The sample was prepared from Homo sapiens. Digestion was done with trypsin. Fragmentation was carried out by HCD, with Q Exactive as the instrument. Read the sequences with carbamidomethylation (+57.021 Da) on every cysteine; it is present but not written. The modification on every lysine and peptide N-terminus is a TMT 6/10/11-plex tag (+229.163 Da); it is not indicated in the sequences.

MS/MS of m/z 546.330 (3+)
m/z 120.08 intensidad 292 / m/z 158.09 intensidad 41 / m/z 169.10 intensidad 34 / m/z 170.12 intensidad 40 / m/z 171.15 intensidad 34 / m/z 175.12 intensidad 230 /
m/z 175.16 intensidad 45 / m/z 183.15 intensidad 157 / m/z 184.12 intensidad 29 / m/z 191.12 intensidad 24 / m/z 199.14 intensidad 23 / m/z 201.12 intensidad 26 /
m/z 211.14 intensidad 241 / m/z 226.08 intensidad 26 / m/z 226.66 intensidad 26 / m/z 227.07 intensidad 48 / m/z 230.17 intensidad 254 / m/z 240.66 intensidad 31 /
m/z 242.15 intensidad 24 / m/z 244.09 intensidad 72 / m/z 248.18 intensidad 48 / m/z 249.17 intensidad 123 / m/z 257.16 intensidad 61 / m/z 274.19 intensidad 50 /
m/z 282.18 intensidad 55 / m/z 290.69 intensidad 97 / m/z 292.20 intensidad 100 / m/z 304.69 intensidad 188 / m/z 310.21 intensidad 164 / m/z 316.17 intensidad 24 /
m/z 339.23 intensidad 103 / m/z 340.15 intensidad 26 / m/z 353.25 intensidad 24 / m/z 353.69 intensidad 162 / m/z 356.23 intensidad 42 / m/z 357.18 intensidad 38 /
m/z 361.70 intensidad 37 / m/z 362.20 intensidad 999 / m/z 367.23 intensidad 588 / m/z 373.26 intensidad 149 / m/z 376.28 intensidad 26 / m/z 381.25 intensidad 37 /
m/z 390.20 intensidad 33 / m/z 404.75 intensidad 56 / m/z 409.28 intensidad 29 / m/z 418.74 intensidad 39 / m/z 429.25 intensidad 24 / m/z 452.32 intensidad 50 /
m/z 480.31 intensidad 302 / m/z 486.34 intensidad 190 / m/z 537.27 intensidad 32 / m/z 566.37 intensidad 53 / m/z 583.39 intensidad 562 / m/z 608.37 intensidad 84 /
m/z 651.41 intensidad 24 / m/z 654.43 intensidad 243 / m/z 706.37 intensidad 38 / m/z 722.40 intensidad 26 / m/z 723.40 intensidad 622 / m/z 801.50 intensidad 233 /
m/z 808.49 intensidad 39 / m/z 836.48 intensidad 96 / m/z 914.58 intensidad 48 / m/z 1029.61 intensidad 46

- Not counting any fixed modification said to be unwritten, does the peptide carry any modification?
  None.

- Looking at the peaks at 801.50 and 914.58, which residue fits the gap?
  That is a gap of 113.08, so it matches leucine or isoleucine (L/I) (residue mass 113.08).

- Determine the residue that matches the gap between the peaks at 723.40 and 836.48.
  A gap of 113.08 fits leucine or isoleucine (L/I), residue mass 113.08.

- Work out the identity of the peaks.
  120.08 -> immonium F, 158.09 -> y1-17, 169.10 -> internal-AP, 171.15 -> internal-VV-28, 175.12 -> y1, 183.15 -> internal-PL-28, 184.12 -> b1^2+, 199.14 -> internal-VV, 211.14 -> internal-PL, 230.17 -> tag ion, 240.66 -> b2^2+, 242.15 -> internal-LQ, 244.09 -> internal-QD, 257.16 -> y2-17, 274.19 -> y2, 282.18 -> internal-APL, 292.20 -> y5^2+, 304.69 -> b3^2+, 310.21 -> internal-PLV, 316.17 -> internal-FAP, 339.23 -> a1, 353.69 -> b4-17^2+, 356.23 -> y3-17, 357.18 -> internal-LQD, 362.20 -> b4^2+, 367.23 -> b1, 373.26 -> y3, 381.25 -> internal-APLV, 409.28 -> internal-PLVV, 418.74 -> b5^2+, 429.25 -> internal-LFAP, 452.32 -> a2, 480.31 -> b2, 486.34 -> y4, 566.37 -> y5-17, 583.39 -> y5, 608.37 -> b3, 654.43 -> y6, 706.37 -> b4-17, 723.40 -> b4, 801.50 -> y7, 808.49 -> a5, 836.48 -> b5, 914.58 -> y8, 1029.61 -> y9

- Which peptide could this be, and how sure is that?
  HLQDLFAPLVVR (confident)

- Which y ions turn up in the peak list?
  y1, y2, y3, y4, y5, y6, y7, y8 and y9.

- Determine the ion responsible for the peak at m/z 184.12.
  That peak, m/z 184.12, is b1^2+: the first residue (H), charge 2+.

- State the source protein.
  Calcium-dependent secretion activator 1 (CADPS, Q9ULU8), residues 972 to 983.

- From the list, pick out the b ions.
  b1, b2, b3, b4 and b5.